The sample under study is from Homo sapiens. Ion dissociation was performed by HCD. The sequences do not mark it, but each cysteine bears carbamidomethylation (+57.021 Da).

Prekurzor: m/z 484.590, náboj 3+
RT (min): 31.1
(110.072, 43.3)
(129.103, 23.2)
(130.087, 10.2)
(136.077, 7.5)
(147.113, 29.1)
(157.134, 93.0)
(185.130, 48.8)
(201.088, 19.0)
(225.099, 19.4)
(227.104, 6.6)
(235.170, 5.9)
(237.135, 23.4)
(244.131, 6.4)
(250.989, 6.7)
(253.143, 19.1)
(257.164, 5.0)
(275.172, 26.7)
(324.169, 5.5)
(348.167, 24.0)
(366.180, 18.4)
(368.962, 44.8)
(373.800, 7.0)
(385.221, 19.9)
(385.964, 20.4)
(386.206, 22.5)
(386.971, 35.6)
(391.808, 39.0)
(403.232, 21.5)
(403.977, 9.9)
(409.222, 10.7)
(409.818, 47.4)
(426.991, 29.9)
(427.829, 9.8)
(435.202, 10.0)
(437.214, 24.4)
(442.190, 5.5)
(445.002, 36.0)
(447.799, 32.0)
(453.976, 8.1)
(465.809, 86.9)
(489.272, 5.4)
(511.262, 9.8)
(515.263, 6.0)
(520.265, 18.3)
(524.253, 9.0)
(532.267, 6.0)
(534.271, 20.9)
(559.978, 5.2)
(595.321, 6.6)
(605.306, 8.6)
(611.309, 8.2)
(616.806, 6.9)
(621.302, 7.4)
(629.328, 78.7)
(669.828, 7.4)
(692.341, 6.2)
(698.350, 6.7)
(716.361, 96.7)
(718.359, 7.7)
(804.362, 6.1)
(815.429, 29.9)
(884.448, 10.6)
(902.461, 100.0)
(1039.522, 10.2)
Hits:
1. LAEVHSVSPEQGAK (99%)
Chemical formula: C62H102N18O22 | Calculated monoisotopic mass: 1450.7416 Da | Matched intensity: 59% | Bond coverage: 9 of 13 | Source protein: Probable ATP-dependent RNA helicase DDX59 (DDX59, Q5T1V6) | Position in protein: 69-82
Labelled peaks: y1 +K at 147.11, y3 +GA at 275.17, y4 +Q at 403.23, y6 +PE at 629.33, y7 +S at 716.36, y8 +V at 815.43, y9 +S at 902.46, y10 +H at 1039.52, y10++ at 520.27, b2 +LA at 185.13, y1-H2O at 129.10, y1-NH3 at 130.09, y3-H2O at 257.16, y4-H2O at 385.22, y4-NH3 at 386.21, y7-H2O at 698.35, y9-H2O at 884.45, y10-H2O++ at 511.26, a2 at 157.13, int AE at 201.09, int HS at 225.10, int PE at 227.10, int VH at 237.14, int VHS at 324.17, int EVH-H2O at 348.17, int EVH at 366.18, int AEVH at 437.21, imm(H) at 110.07